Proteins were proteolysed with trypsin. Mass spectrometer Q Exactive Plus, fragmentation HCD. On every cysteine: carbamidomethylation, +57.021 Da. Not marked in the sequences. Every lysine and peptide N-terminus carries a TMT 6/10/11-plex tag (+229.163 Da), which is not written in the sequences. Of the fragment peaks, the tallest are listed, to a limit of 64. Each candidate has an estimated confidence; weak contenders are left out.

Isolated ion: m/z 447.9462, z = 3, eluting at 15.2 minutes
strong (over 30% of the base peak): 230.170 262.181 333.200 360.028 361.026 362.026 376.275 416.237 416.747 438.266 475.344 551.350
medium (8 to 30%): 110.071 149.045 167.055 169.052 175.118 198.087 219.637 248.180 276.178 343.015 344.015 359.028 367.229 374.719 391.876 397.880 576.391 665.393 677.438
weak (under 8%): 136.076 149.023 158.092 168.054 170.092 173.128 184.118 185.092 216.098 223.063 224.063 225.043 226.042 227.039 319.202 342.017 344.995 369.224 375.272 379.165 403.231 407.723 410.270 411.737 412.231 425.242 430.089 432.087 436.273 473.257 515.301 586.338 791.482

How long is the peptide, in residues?
Residues: 8.

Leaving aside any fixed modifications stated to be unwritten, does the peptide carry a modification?
No, none.

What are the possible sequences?
HAINTTVK (confidence 0.99)

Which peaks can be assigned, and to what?
376.275 y1, 475.344 y2, 438.266 b2, 230.170 cleaved tag, 551.350 b3, 333.200 b4++, 576.391 y3, 367.229 b1, 374.719 b5-H2O++, 665.393 b4, 677.438 y4, 276.178 b3++, 219.637 b2++, 110.071 H immonium, 791.482 y5, 425.242 b6-H2O++, 410.270 a2, 184.118 b1++

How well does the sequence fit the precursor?
-1.0 ppm, based on a calculated m/z of 447.9467.

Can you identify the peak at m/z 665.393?
The peak at m/z 665.393 belongs to b4, i.e. the first 4 residues (HAIN), charge 1+.

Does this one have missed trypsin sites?
None present.